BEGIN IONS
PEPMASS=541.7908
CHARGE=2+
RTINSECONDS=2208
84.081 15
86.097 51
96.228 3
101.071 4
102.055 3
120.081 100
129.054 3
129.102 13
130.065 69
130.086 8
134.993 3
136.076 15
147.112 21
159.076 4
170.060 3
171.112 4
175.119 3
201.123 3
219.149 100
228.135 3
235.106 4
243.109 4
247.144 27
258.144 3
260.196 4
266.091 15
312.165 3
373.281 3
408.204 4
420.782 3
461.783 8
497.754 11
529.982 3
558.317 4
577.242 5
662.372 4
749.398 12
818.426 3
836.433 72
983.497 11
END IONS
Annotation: {"y1 +K": 147.112, "y2 +I": 260.196, "y3 +L": 373.281, "y6 +SSD": 662.372, "y7 +S": 749.398, "y8 +S": 836.433, "y9 +F": 983.497, "b2 +VF": 247.144, "y1-18": 129.102, "y1-17": 130.086, "y5-17": 558.317, "y8-18": 818.426, "a2": 219.149, "int(FS)": 235.106, "imm K-17": 84.081, "imm L/I": 86.097, "imm F": 120.081}
Sequences that fit:
#1 VFSSSSDLIK, 99%
Modifications: none
Molecular formula: C48H79N11O17
Calculated mass: 1081.5655 Da
Explained intensity: 72%
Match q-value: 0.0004
Protein: Enoyl-[acyl-carrier-protein] reductase, mitochondrial (ETR1, P38071)
Location: 133-142
Protein's organism: Saccharomyces cerevisiae
Order not fixed by the main ion series: S5-D7

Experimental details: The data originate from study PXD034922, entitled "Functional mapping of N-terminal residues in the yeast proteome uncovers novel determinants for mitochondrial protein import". This sample is of Saccharomyces cerevisiae origin. Recorded for this sample: strain: BY4741; material: cells; genotype: NAT3-protein A tagged; treatment: bait Nat3p (NatB); extract: IgG affinity purification of translating ribosomes (sel-TRAP). Cleaved with trypsin. MS/MS on Q Exactive, fragmentation by HCD.